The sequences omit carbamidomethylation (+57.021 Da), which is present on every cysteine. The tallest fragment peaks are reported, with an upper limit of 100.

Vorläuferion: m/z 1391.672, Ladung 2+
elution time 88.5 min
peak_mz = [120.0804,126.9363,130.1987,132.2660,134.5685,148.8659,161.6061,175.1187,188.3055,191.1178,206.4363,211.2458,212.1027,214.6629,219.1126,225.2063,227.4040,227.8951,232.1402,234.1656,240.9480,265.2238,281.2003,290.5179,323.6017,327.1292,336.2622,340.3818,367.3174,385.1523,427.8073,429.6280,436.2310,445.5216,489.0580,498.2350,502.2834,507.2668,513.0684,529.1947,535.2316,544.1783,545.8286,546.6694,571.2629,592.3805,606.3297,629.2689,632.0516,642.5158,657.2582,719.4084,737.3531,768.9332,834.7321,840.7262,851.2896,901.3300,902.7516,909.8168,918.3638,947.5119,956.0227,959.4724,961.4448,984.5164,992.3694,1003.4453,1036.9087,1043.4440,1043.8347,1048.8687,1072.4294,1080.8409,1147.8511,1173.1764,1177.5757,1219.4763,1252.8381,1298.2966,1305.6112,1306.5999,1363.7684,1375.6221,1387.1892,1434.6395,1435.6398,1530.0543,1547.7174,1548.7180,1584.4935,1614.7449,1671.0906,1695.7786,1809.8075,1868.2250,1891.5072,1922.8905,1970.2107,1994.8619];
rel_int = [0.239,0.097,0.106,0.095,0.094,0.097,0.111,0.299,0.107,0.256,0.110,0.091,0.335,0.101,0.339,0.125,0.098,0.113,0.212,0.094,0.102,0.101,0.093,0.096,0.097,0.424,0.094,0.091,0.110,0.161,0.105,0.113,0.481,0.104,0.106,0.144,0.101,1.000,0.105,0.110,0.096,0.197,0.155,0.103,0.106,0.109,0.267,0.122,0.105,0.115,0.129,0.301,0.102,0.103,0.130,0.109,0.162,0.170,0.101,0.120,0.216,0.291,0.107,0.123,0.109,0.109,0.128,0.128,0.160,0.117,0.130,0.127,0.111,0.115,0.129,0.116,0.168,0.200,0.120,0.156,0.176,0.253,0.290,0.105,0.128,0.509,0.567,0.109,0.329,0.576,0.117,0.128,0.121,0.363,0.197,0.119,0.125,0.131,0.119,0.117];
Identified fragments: 175.1187 y1, 232.1402 y2, 436.2310 y4, 507.2668 y5, 606.3297 y6, 219.1126 b2, 191.1178 a2, 120.0804 Imm-F
ID: AFVPNDGCLNFIEENDEVLVAGFGR, fairly confident
PTMs: only the fixed ones
Theoretical neutral mass: 2781.3068 Da
Bonds covered: 6 of 24
Protein match: Small ribosomal subunit protein uS12 (RPS23, P62266)
Observed mass: 2781.329 Da
Stretches of unproven order: A1-F2, V3-L19, G22-F23

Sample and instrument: This sample is of Homo sapiens origin. Sample conditions: clinical group: histologically normal; time: fetal; material: liver; extract: basic reversed-phase peptide fractionation; method: basic reversed-phase fractionation, LTQ Orbitrap Elite; fraction: 33. Fragmented using HCD.